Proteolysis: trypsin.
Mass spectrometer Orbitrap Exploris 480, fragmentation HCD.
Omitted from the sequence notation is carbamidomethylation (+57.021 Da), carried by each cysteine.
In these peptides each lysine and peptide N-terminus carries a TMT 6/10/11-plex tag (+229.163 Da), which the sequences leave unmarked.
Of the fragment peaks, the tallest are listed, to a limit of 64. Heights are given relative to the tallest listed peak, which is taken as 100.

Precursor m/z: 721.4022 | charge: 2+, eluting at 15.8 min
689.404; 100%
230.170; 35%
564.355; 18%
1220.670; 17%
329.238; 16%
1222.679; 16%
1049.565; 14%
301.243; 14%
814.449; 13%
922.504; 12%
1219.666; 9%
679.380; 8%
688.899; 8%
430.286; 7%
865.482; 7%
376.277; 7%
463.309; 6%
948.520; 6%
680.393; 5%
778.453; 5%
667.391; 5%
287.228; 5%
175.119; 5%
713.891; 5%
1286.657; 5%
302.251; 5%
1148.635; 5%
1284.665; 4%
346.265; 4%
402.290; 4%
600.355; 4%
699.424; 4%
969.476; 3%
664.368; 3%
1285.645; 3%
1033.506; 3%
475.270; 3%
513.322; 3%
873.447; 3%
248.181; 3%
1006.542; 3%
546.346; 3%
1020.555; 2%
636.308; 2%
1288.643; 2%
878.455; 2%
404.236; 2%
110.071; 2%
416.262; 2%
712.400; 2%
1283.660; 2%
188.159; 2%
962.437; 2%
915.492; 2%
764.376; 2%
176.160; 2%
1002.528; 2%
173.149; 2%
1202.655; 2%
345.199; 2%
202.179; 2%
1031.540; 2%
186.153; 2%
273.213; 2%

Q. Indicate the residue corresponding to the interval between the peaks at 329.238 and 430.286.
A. Difference 101.048, in line with threonine (T) (residue mass 101.048).

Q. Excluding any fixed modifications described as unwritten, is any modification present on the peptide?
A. Yes, specifically oxidation on M3.

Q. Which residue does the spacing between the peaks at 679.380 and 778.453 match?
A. Observed difference: 99.073. Matching residue: valine (V). Residue mass: 99.068.

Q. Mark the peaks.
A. 230.170 (intact tag), 301.243 (a1), 329.238 (b1), 376.277 (y1), 402.290 (a2), 430.286 (b2), 463.309 (y2), 513.322 (b3-CH4SO), 546.346 (y3-H2O), 564.355 (y3), 600.355 (b4-CH4SO), 679.380 (y4), 689.404 (prec-CH4SO 2+), 699.424 (b5-CH4SO), 712.400 (prec-H2O 2+), 778.453 (y5), 814.449 (b6-CH4SO), 865.482 (y6), 878.455 (b6), 915.492 (b7-CH4SO), 948.520 (y7-CH4SO), 1002.528 (b8-CH4SO), 1049.565 (y8-CH4SO)

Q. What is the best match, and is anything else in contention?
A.
* VTM[Oxidation]SVDTSK - 99%

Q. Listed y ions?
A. y1, y2, y3, y4, y5 and y6.

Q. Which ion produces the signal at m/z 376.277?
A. Identity of m/z 376.277: y1 - the last residue (K), charge 1+.